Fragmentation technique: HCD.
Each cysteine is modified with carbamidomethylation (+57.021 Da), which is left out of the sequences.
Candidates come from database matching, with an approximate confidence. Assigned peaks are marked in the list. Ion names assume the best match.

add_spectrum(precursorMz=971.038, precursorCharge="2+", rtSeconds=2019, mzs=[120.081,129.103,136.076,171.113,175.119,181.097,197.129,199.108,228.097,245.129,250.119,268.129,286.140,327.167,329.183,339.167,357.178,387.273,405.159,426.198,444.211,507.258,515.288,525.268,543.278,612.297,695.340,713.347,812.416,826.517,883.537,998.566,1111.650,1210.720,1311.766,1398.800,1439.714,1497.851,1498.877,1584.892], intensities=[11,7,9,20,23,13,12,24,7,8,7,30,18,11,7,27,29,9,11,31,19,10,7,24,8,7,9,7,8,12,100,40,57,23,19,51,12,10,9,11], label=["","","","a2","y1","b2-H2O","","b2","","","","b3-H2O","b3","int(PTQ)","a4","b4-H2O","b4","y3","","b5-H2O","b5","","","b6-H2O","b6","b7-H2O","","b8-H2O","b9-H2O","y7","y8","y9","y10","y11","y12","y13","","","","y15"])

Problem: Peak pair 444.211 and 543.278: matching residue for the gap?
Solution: A residue mass of 99.068, that of valine (V), matches the observed gap of 99.067.

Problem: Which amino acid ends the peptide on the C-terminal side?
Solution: Arginine [R].

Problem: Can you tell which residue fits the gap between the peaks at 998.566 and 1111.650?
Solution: Gap 113.084: leucine or isoleucine (L/I), residue mass 113.084.

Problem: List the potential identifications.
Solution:
#1 PTSASVSTVIDGPTQILVR - 99%

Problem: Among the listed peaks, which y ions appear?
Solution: y1, y3, y7, y8, y9, y10, y11, y12, y13 and y15.

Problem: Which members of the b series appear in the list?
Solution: b2, b3, b4, b5 and b6.

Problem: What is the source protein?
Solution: Tenascin-R (TNR, Q92752), residues 495 to 513.